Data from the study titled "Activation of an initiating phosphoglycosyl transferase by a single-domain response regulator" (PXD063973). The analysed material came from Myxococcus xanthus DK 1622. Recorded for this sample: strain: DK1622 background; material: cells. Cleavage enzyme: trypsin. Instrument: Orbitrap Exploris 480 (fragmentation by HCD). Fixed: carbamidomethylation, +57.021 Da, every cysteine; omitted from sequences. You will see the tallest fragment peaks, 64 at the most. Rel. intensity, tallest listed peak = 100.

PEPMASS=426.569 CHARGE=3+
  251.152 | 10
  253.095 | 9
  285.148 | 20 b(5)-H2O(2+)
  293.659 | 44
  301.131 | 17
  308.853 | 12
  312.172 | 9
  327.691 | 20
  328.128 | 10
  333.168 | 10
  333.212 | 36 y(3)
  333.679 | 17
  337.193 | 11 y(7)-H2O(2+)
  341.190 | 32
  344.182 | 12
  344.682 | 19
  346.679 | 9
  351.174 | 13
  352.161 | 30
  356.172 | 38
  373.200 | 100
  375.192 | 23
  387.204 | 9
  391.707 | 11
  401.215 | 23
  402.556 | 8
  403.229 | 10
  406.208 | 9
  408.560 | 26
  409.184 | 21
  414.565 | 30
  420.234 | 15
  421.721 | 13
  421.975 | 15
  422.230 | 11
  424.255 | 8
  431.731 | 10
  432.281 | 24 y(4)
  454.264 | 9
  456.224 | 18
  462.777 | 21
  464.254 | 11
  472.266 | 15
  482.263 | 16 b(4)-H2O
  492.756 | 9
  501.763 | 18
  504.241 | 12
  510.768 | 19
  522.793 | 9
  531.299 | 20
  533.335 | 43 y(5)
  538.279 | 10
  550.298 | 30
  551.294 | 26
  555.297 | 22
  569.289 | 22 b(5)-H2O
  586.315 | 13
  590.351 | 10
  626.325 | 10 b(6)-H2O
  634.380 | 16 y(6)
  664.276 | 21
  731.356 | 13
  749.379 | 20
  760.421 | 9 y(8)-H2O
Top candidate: EKLESGTTVSVK (0.90)
Calculated monoisotopic mass: 1276.6874 Da | Explained intensity: 17% | Cleavages seen: 4 of 11 | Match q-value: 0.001 | Order not shown by the fragments: E1-G6, S10-K12